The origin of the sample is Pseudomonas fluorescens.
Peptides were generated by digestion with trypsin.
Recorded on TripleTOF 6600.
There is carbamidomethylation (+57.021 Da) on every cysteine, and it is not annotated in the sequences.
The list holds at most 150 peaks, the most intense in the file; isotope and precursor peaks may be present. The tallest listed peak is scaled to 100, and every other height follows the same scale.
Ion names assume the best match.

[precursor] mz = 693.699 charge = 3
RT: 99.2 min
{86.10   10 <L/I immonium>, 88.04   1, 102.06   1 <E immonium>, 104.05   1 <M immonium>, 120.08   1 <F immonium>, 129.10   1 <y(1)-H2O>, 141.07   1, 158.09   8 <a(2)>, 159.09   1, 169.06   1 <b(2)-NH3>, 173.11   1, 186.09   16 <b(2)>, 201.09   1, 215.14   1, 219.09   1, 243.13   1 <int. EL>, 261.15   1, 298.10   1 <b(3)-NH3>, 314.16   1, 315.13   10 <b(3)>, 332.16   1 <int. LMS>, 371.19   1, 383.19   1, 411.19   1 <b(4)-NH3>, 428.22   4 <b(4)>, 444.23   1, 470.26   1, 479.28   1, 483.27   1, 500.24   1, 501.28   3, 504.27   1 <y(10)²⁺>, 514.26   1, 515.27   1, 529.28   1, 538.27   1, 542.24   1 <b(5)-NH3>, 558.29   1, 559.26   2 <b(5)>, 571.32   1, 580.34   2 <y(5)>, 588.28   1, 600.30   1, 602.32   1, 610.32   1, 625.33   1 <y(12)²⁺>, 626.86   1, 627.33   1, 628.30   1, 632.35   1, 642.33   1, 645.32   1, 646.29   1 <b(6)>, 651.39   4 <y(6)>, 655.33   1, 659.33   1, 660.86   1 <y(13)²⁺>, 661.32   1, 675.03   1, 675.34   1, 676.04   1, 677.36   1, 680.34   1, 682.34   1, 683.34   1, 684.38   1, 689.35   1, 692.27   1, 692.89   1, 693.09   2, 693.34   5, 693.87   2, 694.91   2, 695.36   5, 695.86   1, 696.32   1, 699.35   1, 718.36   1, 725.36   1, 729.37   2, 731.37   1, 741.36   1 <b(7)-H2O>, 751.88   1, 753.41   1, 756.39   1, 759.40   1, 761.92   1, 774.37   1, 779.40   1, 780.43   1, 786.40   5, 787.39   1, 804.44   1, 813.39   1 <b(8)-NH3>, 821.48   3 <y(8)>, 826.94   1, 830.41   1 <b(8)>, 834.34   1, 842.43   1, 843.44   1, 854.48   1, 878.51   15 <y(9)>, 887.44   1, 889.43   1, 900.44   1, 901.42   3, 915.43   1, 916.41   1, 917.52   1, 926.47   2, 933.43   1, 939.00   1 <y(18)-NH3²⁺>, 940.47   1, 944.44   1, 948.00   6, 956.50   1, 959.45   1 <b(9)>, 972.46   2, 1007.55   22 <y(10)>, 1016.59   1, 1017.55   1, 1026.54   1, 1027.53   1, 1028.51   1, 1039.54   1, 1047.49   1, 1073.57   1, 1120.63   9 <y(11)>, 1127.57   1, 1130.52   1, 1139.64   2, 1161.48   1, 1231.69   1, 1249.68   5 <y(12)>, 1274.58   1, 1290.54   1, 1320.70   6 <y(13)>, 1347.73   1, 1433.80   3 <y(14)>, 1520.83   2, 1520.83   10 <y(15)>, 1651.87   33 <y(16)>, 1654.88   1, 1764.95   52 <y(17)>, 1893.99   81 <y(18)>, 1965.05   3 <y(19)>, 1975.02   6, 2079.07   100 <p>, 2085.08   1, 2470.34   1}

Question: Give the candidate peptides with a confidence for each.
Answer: NAELMSLAEIEGGIATFGKK
Match probability: 0.99
Next best: -

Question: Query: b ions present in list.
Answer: b2, b3, b4, b5, b6, b8 and b9.

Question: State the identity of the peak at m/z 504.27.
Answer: The peak at m/z 504.27 is the ion y(10)²⁺, which here means the last 10 residues (EGGIATFGKK), charge 2+.

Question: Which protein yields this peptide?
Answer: Dihydrolipoyllysine-residue succinyltransferase component of 2-oxoglutarate dehydrogenase complex (sucB, A0A5E6UKI1), residues 291 to 310 (shared; other genes: 13).